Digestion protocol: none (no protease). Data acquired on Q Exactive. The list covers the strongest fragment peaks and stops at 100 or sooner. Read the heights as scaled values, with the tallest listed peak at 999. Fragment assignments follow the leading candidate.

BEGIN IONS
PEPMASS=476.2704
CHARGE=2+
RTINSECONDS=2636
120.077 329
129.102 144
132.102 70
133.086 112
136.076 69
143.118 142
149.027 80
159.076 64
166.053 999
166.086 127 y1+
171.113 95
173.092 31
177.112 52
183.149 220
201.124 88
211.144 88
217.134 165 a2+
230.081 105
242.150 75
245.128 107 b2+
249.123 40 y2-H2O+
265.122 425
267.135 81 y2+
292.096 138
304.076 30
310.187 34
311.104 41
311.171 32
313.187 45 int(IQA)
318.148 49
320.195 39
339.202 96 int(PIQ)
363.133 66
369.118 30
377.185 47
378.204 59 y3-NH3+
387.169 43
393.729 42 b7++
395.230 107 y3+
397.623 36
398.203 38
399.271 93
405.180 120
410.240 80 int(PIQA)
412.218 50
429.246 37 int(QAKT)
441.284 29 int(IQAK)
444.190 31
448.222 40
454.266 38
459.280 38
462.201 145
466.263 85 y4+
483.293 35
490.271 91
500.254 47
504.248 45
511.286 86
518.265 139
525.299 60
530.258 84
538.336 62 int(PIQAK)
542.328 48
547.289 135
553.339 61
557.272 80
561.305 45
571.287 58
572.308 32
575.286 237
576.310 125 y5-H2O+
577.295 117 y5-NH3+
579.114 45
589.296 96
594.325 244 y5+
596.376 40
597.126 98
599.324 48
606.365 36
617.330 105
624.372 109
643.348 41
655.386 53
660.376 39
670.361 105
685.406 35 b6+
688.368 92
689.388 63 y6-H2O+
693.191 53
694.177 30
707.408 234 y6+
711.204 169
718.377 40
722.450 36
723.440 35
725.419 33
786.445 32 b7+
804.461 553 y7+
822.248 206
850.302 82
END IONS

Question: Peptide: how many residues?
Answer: Residue count: 8.

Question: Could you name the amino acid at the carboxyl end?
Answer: The residue is phenylalanine (F).

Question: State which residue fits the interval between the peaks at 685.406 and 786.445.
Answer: Here the gap is 101.039, a match for threonine (T) with its residue mass of 101.048.

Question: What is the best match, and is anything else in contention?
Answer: FPIQAKTF
Match confidence: 99%

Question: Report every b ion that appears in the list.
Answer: b2, b6 and b7.